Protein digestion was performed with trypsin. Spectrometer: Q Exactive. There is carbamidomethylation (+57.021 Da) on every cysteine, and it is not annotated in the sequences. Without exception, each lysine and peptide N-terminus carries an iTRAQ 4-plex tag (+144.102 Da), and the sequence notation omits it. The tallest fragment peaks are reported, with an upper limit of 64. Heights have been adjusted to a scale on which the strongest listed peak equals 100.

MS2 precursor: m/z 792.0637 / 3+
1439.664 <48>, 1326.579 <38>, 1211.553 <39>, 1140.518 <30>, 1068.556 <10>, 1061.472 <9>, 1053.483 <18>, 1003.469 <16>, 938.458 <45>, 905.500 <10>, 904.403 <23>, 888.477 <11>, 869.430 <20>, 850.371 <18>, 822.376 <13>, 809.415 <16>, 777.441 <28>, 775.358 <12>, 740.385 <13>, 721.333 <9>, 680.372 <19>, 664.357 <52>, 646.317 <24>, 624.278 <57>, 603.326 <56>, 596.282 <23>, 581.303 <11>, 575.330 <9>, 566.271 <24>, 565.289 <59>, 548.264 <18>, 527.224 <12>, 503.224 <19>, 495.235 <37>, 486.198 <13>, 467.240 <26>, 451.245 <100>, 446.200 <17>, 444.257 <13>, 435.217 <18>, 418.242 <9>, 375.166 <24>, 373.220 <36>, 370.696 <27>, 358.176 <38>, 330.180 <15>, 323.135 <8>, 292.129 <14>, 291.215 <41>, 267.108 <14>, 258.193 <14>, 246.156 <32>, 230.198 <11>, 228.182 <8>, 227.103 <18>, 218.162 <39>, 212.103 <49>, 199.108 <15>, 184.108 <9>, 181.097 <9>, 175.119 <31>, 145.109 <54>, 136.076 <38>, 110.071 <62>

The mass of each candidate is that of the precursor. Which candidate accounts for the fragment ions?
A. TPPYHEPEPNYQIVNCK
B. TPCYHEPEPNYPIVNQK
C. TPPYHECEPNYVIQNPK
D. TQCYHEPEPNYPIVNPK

Selected: A, TPPYHEPEPNYQIVNCK. In terms of matched b and y ions, the counts are 14 for A, 2 for B, 7 for C and 2 for D.

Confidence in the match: near certain
Matched peaks:
| m/z | ion |
|---|---|
| 451.245 | y2 |
| 110.071 | imm H |
| 565.289 | y3 |
| 624.278 | int PPYHE |
| 603.326 | b4 |
| 145.109 | tag ion |
| 664.357 | y4 |
| 291.215 | y1 |
| 218.162 | a1 |
| 136.076 | imm Y |
| 358.176 | int PPY |
| 495.235 | int PPYH |
| 246.156 | b1 |
| 777.441 | y5 |
| 370.696 | b5^2 |
| 375.166 | int PNY |
| 869.430 | b6 |
| 503.224 | int PNYQ |
| 548.264 | b8^2 |
| 435.217 | b6^2 |
| 740.385 | b5 |
| 527.224 | int PYHE |
| 888.477 | y6-17 |
| 1068.556 | y7 |
| 905.500 | y6 |
| 575.330 | a4 |
| 721.333 | int PPYHEP |